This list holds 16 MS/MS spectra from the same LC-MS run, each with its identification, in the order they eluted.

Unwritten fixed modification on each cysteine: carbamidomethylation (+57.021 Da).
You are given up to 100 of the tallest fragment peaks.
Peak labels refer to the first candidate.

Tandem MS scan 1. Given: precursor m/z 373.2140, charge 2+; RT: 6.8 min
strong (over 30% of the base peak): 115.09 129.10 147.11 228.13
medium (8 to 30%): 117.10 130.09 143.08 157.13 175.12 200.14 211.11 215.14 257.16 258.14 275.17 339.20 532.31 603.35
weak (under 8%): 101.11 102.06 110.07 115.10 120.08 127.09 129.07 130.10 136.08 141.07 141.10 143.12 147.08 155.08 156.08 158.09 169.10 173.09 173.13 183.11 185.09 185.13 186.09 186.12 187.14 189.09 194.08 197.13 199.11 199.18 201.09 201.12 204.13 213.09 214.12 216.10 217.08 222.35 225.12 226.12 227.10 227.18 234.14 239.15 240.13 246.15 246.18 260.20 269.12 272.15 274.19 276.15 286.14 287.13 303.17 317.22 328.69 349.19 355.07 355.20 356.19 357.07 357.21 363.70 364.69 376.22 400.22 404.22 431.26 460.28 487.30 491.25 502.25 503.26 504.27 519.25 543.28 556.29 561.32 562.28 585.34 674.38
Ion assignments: y1 147.11; y2 204.13; y3 317.22; y4 431.26; y5 532.31; y6 603.35; y7 674.38; b2 143.08; b3 214.12; y1-H2O 129.10; y1-NH3 130.09; y5-NH3++ 258.14; y6-H2O 585.34; y7-H2O++ 328.69; a2 115.09; a3 186.12; internal ATN-H2O 269.12; internal ATN 287.13; internal ATNL 400.22; Imm-K 101.11
Sequence: AAATNLGK 0.99
Chemical formula: C31H56N10O11
Monoisotopic mass: 744.4130 Da
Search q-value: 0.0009
Order not fixed by the main ion series: none

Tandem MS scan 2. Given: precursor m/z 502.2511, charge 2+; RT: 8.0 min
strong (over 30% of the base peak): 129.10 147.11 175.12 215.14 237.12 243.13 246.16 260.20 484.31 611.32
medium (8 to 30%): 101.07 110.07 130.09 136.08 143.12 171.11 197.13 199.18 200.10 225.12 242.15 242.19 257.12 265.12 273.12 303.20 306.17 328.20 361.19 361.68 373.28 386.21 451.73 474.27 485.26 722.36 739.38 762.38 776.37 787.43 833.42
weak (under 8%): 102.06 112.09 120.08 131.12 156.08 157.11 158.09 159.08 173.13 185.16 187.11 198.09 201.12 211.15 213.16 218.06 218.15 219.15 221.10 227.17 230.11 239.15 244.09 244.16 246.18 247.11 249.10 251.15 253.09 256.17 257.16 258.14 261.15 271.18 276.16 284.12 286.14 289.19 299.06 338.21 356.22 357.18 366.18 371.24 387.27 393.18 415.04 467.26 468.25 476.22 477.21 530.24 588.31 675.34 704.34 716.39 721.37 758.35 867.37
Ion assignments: y1 175.12; y2 246.16; y3 361.19; y4 474.27; y5 611.32; y5++ 306.17; y6 739.38; y7++ 451.73; b2 265.12; b3 393.18; b4 530.24; b6 758.35; y1-H2O 157.11; y1-NH3 158.09; y6-H2O 721.37; y6-NH3 722.36; y6-NH3++ 361.68; b2-H2O 247.11; a2 237.12; internal HID 366.18; Imm-Q 101.07; Imm-H 110.07; Imm-R-NH3 112.09; Imm-Y 136.08
Sequence: TYQHIDAR 0.99
Chemical formula: C43H66N14O14
Monoisotopic mass: 1002.4883 Da
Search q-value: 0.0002
Order not fixed by the main ion series: none

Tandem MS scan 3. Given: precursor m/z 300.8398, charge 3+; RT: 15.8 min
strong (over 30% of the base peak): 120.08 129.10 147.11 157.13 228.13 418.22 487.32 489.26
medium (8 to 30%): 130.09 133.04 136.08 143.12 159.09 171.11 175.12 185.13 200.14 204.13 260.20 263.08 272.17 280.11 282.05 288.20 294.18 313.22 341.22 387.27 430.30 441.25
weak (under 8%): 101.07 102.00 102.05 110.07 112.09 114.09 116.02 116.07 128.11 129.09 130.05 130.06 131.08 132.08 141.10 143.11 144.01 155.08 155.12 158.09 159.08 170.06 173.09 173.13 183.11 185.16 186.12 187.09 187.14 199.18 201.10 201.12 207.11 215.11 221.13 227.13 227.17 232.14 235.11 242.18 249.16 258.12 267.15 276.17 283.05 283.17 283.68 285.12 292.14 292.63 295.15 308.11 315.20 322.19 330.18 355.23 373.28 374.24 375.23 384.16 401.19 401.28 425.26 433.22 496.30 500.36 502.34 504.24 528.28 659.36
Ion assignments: y1 175.12; y2 288.20; y3 425.26; y4 496.30; y5 659.36; y5++ 330.18; y1-NH3 158.09; a2 101.07; Imm-H 110.07; Imm-R-NH3 112.09; Imm-Y 136.08
Sequence: AGLYAHLR 0.90
Chemical formula: C41H65N13O10
Monoisotopic mass: 899.4977 Da
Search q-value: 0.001
Order not fixed by the main ion series: A1-L3

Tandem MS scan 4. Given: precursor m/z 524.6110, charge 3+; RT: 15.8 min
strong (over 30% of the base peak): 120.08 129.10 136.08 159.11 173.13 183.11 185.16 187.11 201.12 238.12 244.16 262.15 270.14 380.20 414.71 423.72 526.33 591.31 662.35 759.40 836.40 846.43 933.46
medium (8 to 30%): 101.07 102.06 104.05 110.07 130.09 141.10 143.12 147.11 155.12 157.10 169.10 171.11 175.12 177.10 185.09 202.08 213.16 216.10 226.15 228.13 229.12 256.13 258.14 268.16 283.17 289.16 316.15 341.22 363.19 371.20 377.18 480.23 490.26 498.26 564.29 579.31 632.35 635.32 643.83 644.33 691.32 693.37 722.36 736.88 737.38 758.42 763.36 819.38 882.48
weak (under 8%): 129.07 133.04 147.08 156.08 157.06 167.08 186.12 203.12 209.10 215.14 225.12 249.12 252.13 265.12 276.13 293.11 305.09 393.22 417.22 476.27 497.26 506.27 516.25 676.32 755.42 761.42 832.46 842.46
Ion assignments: y1 147.11; y2 244.16; y5 526.33; y8 882.48; y10++ 579.31; y11++ 643.83; y12++ 693.37; y13++ 736.88; b2 187.11; y1-H2O 129.10; y1-NH3 130.09; y2-H2O 226.15; y9-NH3++ 497.26; b2-H2O 169.10; b3-H2O 268.16; a2 159.11; Imm-Q 101.07; Imm-E 102.06; Imm-F 120.08; y11++ isotope 644.33; y13++ isotope 737.38
Sequence: VSVEFQNNQPGKPK 0.99
Chemical formula: C69H110N20O22
Monoisotopic mass: 1570.8104 Da
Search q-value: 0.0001
Order not fixed by the main ion series: F5-Q6, N7-Q9, P10-K12

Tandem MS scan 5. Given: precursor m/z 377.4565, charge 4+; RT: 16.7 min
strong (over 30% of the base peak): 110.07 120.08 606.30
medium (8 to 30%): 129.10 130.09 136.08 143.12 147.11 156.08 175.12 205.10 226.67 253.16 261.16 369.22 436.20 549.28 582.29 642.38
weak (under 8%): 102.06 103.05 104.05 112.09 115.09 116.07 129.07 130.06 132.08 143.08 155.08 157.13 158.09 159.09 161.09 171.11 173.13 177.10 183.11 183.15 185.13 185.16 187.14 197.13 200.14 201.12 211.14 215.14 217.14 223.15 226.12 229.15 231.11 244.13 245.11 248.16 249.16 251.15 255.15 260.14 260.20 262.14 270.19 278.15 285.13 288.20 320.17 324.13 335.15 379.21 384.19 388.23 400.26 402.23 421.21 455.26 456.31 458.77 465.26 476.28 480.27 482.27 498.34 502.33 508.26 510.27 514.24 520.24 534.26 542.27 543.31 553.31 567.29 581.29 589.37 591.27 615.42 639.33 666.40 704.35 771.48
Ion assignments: y1 147.11; y2 261.16; y5 520.24; y6 591.27; y7 704.35; y8++ 421.21; y10++ 514.24; b2 270.19; b6 666.40; b7++ 402.23; b8++ 458.77; y1-H2O 129.10; y1-NH3 130.09; y2-NH3 244.13; b2-NH3 253.16; b3-H2O++ 175.12; Imm-H 110.07; Imm-R-NH3 112.09
Sequence: LRPLDAHLAGSDNK 0.99
Chemical formula: C64H107N21O21
Monoisotopic mass: 1505.7950 Da
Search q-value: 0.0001
Order not fixed by the main ion series: L1-R2, P3-L4, D5-A6, G10-D12

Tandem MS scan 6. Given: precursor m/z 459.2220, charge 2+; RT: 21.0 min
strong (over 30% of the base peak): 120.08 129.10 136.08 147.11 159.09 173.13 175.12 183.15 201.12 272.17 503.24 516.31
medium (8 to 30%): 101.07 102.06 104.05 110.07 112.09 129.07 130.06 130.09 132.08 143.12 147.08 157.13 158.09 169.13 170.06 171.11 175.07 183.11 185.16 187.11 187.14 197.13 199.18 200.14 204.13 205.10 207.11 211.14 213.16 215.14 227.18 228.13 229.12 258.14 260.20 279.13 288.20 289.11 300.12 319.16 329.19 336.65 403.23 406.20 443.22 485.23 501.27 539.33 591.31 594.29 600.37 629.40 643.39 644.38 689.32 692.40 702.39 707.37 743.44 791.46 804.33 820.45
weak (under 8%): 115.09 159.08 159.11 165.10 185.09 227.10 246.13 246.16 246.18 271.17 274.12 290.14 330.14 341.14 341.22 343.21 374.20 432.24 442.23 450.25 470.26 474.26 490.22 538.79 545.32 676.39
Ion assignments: y1 147.11; y2 204.13; y3 319.16; y5 503.24; y6 689.32; b2 229.12; y1-H2O 129.10; y1-NH3 130.09; y2-NH3 187.11; y5-H2O 485.23; y6-NH3++ 336.65; a2 201.12; internal PSD 300.12; Imm-W 159.09
Sequence: IDWPSDGK 0.98
Chemical formula: C41H60N10O14
Monoisotopic mass: 916.4290 Da
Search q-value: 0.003
Order not fixed by the main ion series: I1-D2, P4-S5

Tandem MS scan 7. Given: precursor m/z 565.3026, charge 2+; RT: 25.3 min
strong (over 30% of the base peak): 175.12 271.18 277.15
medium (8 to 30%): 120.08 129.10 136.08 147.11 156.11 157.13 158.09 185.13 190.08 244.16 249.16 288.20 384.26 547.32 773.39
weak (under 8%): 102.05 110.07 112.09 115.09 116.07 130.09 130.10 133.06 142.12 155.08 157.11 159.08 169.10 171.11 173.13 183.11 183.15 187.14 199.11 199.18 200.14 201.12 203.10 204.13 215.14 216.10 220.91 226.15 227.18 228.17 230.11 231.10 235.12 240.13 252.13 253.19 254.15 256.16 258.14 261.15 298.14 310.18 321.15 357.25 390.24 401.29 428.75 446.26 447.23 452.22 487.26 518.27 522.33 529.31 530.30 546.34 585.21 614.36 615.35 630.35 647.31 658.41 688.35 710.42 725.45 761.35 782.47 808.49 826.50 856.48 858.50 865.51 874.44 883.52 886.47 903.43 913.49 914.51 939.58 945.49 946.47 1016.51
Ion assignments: y1 147.11; y4 447.23; y5 518.27; y6 647.31; y7 761.35; y8 874.44; y10 1016.51; b2 185.13; b3 256.16; y1-H2O 129.10; y1-NH3 130.09; a2 157.13; a3 228.17; Imm-E 102.05
Sequence: IAAINEAGGWK 0.90
Chemical formula: C51H80N14O15
Monoisotopic mass: 1128.5928 Da
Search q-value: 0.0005
Order not fixed by the main ion series: G8-W10

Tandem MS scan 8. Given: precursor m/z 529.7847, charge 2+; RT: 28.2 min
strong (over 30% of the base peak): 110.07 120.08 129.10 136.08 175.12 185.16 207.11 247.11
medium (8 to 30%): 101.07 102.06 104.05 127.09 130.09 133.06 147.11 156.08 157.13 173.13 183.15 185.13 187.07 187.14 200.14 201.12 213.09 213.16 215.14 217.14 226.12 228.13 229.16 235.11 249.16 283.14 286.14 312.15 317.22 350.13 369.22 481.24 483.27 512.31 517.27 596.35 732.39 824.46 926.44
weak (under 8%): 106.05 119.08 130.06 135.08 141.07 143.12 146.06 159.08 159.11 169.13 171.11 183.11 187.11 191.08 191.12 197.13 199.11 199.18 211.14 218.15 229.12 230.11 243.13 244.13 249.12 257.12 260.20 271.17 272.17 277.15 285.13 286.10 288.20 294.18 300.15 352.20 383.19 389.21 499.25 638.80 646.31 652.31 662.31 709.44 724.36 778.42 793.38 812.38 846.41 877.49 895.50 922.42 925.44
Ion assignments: y1 175.12; y2 272.17; y3 369.22; y4 483.27; y5 596.35; y6 709.44; y7 824.46; y8 895.50; b2 235.11; b3 350.13; y3-NH3 352.20; y8-H2O 877.49; a2 207.11; internal ADL 300.15; Imm-Y 136.08
Sequence: YADLLNPPR 0.99
Chemical formula: C48H75N13O14
Monoisotopic mass: 1057.5556 Da
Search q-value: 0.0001
Order not fixed by the main ion series: none

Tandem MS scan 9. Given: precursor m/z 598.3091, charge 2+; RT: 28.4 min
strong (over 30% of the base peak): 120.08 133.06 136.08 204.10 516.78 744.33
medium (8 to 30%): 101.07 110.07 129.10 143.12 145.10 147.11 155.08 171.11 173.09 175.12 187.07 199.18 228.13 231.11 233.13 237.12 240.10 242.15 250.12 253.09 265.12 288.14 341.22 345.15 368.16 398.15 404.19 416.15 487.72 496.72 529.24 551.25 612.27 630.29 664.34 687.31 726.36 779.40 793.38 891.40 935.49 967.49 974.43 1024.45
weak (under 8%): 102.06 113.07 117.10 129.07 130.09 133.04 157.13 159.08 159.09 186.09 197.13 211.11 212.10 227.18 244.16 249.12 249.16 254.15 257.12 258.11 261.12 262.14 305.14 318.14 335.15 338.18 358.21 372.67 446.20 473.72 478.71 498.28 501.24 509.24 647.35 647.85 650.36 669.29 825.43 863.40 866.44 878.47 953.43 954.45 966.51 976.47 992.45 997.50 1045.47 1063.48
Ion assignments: y1 175.12; y5 650.36; y6 779.40; y7 878.47; y8 935.49; y9++ 516.78; b2 261.12; b3 318.14; a2 233.13; Imm-Q 101.07; Imm-E 102.06; Imm-Y 136.08
Sequence: YPGVEQYAIR 0.99
Chemical formula: C55H82N14O16
Monoisotopic mass: 1194.6033 Da
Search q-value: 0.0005
Order not fixed by the main ion series: Q6-I9

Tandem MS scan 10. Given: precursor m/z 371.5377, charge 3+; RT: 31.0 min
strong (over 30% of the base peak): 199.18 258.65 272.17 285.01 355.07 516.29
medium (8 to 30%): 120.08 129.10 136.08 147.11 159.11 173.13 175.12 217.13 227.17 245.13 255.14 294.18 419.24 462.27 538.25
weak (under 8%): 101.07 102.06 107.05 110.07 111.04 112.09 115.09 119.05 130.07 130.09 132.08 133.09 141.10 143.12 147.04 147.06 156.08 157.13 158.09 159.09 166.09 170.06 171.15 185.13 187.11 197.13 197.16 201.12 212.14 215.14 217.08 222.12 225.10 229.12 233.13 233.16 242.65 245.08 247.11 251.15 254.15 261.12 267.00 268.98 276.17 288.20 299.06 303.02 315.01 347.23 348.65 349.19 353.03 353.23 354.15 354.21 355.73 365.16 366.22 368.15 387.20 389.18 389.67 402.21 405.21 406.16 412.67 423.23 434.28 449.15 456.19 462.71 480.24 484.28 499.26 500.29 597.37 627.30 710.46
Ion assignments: y1 147.11; y2 294.18; y3 423.23; y4 538.25; b3 349.19; b4 462.27; y1-H2O 129.10; y1-NH3 130.09; y2-H2O 276.17; y3-H2O 405.21; a4 434.28; Imm-E 102.06; Imm-F 120.08; Imm-Y 136.08
Sequence: KYGLIDEFK 0.90
Chemical formula: C53H81N11O15
Monoisotopic mass: 1111.5914 Da
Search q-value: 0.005
Order not fixed by the main ion series: K1-G3

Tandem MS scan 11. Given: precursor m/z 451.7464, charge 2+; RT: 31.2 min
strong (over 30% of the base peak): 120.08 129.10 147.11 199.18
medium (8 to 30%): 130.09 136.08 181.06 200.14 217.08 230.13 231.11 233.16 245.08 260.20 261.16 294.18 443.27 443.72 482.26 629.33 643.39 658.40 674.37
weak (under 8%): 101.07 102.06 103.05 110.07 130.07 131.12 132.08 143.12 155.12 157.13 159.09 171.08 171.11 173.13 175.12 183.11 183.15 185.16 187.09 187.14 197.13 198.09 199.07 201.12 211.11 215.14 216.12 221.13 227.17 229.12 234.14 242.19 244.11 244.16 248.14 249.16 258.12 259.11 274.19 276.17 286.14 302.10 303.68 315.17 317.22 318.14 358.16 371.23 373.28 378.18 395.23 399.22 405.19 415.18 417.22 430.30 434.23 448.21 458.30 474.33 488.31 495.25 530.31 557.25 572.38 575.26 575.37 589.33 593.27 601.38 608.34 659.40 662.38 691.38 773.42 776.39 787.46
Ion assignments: y1 147.11; y2 260.20; y3 373.28; y4 488.31; y6 658.40; y7 787.46; b2 245.08; b3 302.10; b4 415.18; y1-H2O 129.10; y1-NH3 130.09; y2-H2O 242.19; a2 217.08; Imm-E 102.06
Sequence: DEGIDLLK 0.99
Chemical formula: C39H67N9O15
Monoisotopic mass: 901.4757 Da
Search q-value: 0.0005
Order not fixed by the main ion series: none

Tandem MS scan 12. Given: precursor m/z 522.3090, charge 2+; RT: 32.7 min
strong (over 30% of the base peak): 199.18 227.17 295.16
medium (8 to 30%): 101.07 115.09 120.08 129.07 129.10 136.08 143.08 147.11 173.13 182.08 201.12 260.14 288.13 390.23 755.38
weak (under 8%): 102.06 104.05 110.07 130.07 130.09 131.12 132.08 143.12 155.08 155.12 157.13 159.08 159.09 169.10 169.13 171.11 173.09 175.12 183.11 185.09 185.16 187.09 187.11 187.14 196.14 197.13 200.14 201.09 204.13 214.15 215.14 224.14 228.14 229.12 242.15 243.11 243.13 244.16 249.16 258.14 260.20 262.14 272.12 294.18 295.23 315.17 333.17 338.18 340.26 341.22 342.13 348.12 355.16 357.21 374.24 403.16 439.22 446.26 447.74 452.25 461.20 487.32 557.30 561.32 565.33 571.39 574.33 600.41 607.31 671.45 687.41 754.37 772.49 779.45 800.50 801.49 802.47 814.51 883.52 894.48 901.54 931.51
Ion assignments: y1 147.11; y2 260.20; y3 374.24; y4 487.32; y5 600.41; y6 671.45; y7 772.49; y8 901.54; b2 143.08; b3 272.12; b6 557.30; y1-H2O 129.10; y1-NH3 130.09; y3-NH3 357.21; y8-H2O 883.52; b4-H2O 355.16; a2 115.09; Imm-E 102.06
Sequence: AAETALLNLK 0.90
Chemical formula: C46H82N12O15
Monoisotopic mass: 1042.6023 Da
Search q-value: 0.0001
Order not fixed by the main ion series: none

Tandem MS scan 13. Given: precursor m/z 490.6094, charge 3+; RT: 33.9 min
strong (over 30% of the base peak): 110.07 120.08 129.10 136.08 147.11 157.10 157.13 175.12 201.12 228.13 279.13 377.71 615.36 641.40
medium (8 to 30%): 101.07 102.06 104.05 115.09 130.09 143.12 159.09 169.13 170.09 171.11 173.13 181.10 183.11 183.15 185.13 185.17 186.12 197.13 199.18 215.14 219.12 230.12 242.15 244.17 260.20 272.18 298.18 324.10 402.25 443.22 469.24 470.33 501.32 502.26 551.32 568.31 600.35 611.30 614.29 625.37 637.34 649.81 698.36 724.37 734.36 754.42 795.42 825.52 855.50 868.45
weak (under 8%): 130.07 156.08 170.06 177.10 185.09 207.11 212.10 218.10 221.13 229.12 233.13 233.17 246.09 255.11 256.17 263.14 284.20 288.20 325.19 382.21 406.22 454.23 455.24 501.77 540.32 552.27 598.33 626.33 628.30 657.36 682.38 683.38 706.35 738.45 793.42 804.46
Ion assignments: y1 175.12; y2 288.20; y3 402.25; y4 501.32; y5 615.36; b3 298.18; b6 469.24; b7 568.31; y5-NH3 598.33; b2-H2O 181.10; b8-H2O 637.34; b9-H2O 724.37; a2 171.11
Sequence: TPVGGGVSSLNVNLR 0.90
Chemical formula: C62H108N20O21
Monoisotopic mass: 1468.7998 Da
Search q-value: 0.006
Order not fixed by the main ion series: T1-V3, S8-L10

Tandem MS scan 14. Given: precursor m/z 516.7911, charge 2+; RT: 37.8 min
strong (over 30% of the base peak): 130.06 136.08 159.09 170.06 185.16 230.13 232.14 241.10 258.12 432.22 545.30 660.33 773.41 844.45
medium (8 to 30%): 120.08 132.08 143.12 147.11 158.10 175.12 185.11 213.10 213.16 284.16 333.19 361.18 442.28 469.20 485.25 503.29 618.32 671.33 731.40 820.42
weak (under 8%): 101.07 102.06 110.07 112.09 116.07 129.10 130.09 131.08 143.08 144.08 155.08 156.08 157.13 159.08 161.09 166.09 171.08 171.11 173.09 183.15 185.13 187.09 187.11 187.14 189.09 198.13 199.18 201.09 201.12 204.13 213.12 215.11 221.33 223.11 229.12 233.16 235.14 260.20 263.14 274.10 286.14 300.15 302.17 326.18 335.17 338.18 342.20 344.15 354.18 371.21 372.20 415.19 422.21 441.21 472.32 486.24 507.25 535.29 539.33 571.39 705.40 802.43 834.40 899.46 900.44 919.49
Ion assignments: y1 147.11; y2 204.13; y3 335.17; y4 422.21; y5 535.29; y7 705.40; y8 820.42; y9 919.49; b2 213.16; y1-H2O 129.10; y1-NH3 130.09; y2-NH3 187.11; a2 185.16
Sequence: LVDGLLSMGK 0.90
Chemical formula: C45H81N11O14S
Monoisotopic mass: 1031.5685 Da
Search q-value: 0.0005
Order not fixed by the main ion series: G4-L5
Probably mixed in: WALDIAEGR (2+, m/z 515.77): y1 175.12; y2 232.14; b2 258.12; y3 361.18; b3 371.21; y4 432.22; y5 545.30; y6 660.33; y7 773.41; y8 844.45

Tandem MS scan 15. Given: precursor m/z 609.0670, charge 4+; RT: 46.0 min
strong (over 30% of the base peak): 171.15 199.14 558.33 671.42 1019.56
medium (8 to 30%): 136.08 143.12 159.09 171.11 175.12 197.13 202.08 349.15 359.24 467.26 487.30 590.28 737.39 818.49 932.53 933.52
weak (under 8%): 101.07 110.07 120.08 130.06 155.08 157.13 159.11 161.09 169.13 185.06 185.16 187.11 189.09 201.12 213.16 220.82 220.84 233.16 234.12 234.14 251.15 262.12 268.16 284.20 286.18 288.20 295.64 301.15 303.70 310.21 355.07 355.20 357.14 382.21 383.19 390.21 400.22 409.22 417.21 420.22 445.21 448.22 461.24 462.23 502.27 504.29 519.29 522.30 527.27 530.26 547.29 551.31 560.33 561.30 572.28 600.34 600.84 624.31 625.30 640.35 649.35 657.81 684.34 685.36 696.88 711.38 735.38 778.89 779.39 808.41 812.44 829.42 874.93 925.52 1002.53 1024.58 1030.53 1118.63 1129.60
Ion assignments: y2 234.14; y6 590.28; y6++ 295.64; y13++ 696.88; y17++ 874.93; b2 251.15; b4 409.22; b5 522.30; b6 685.36; b8++ 420.22; b5-H2O 504.29; Imm-Q 101.07; Imm-H 110.07; Imm-Y 136.08
Sequence: IHASIYPGSDPTHLLQLPGSDSK 0.90
Chemical formula: C108H169N29O35
Monoisotopic mass: 2432.2336 Da
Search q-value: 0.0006
Order not fixed by the main ion series: I1-H2, A3-S4, P7-G8, S9-D10, P11-L17, P18-D21, S22-K23
Probably mixed in: VVSNFIAQALR (2+, m/z 609.35): y1 175.12; b2 199.14; b3 286.18; y2 288.20; y3 359.24; b4 400.22; y4 487.30; b5 547.29; y5 558.33; y6 671.42; y7 818.49; y8 932.53; y9 1019.56; y10 1118.63

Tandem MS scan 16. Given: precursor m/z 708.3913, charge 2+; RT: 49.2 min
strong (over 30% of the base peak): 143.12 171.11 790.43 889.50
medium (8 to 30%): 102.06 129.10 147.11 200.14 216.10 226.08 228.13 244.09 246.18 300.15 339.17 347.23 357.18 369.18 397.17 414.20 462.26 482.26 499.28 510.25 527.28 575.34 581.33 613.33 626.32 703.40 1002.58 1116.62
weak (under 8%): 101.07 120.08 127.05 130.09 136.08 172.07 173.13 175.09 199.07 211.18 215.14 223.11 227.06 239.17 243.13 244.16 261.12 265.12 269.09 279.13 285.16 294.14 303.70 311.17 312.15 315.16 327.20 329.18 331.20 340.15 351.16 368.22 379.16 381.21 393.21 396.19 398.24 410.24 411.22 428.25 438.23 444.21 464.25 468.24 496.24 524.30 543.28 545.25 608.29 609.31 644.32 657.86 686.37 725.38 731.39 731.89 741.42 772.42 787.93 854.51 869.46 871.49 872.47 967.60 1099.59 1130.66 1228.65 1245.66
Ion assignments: y1 147.11; y2 246.18; y3 347.23; y4 462.26; y5 575.34; y6 703.40; y7 790.43; y8 889.50; y9 1002.58; y10 1116.62; y11 1245.66; b2 171.11; b3 300.15; b4 414.20; b5 527.28; y1-H2O 129.10; y1-NH3 130.09; y6-NH3 686.37; y7-H2O 772.42; y8-H2O 871.49; y8-NH3 872.47; y10-NH3 1099.59; y11-NH3 1228.65; b4-H2O 396.19; b4-NH3 397.17; b5-NH3 510.25; a2 143.12; a5 499.28; internal NL-CO 200.14; internal LE-CO 215.14; internal SQ 216.10; internal EN-H2O 226.08; internal NL 228.13; internal LE 243.13; internal EN 244.09; internal SQI-H2O 311.17; internal VSQ 315.16; internal NLV 327.20; internal SQI 329.18; internal LEN-H2O 339.17; internal LEN 357.18; internal LVSQ 428.25; internal SQID 444.21; Imm-Q 101.07; Imm-E 102.06
Sequence: GLENLVSQIDTVK 0.99
Chemical formula: C61H106N16O22
Monoisotopic mass: 1414.7668 Da
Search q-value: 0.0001
Order not fixed by the main ion series: G1-L2

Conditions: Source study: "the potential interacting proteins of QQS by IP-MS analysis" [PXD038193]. The origin of the sample is Arabidopsis thaliana. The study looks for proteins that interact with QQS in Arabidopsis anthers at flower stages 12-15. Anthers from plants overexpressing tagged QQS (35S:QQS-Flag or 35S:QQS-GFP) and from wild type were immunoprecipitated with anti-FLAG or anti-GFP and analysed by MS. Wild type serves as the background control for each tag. Sample conditions: material: anthers; time: flower stage 12-15; genotype: QQS overexpression (35S:QQS-Flag); extract: anti-FLAG immunoprecipitation. Peptides were generated by digestion with trypsin. Setup: LTQ, HCD.